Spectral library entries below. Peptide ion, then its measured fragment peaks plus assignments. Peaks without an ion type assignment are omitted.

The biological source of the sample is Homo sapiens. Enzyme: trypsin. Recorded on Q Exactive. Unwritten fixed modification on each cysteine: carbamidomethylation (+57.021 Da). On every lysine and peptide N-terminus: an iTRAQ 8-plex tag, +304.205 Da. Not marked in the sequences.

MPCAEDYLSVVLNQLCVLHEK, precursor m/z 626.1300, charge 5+
    101.071,8% <imm Q>
    102.055,8% <imm E>
    104.053,11% <imm M>
    110.072,32% <imm H>
    133.043,5% <imm C(cam)>
    136.076,41% <imm Y>
    305.209,28% <intact tag>
    329.125,7% <internal PCA>
    356.193,12% <internal LNQ>
    359.211,10% <y3(2+)>
    408.254,15% <a1>
    415.754,4% <y4(2+)>
    436.249,100% <b1>
    451.314,51% <y1>
    458.170,8% <internal PCAE>
    545.304,11% <y6(2+)>
    562.346,6% <y2-H2O>
    573.196,22% <internal PCAED>
    580.356,18% <y2>
    601.845,10% <y7(2+)>
    657.361,6% <y8-NH3(2+)>
    693.332,4% <b3>
    717.416,27% <y3>
    722.894,11% <y9(2+)>
    736.259,9% <internal PCAEDY>
    779.442,11% <y10(2+)>
    830.500,18% <y4>
    929.573,7% <y5>
    1008.432,12% <b6>
    1089.597,8% <y6>
    1171.496,4% <b7>
Est. probability: 99%

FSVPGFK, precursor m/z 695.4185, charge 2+
    302.150,9% <internal PGF>
    305.209,44% <intact tag>
    424.284,29% <a1>
    451.316,62% <y1>
    452.276,79% <b1>
    511.316,13% <a2>
    521.300,61% <b2-H2O>
    539.310,65% <b2>
    598.385,11% <y2>
    610.383,25% <a3>
    620.369,32% <b3-H2O>
    638.380,35% <b3>
    655.406,11% <y3>
    752.458,100% <y4>
    938.563,9% <y6>
Est. probability: 98%

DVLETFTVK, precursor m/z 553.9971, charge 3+
    102.055,14% <imm E>
    305.210,23% <intact tag>
    420.237,88% <b1>
    451.316,100% <y1>
    491.311,9% <a2>
    519.306,68% <b2>
    550.386,25% <y2>
    604.396,6% <a3>
    632.390,46% <b3>
    651.432,20% <y3>
    733.432,4% <a4>
    761.432,33% <b4>
    844.471,20% <b5-H2O>
    862.480,9% <b5>
Est. probability: 99%

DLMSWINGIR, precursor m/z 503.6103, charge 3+
    104.053,23% <imm M>
    143.118,4% <internal GI-CO>
    158.092,6% <y1-NH3>
    159.092,53% <imm W>
    171.113,2% <internal GI>
    172.071,5% <internal NG>
    175.119,21% <y1>
    228.135,2% <internal IN>
    246.124,9% <internal SW-CO>
    271.176,3% <y2-NH3>
    274.118,9% <internal SW>
    285.156,8% <internal ING>
    288.204,2% <y2>
    305.210,8% <intact tag>
    328.197,4% <y3-NH3>
    345.223,8% <y3>
    420.237,100% <b1>
    442.240,10% <y4-NH3>
    459.267,38% <y4>
    505.335,11% <a2>
    533.321,46% <b2>
    555.323,2% <y5-NH3>
    572.351,37% <y5>
    636.368,6% <a3>
    664.360,14% <b3>
    723.395,3% <a4>
    733.380,15% <b4-H2O>
    741.407,2% <y6-NH3>
    751.393,9% <b4>
    758.428,12% <y6>
    827.448,2% <y7-H2O>
    845.463,19% <y7>
    976.497,2% <y8>
Est. probability: 99%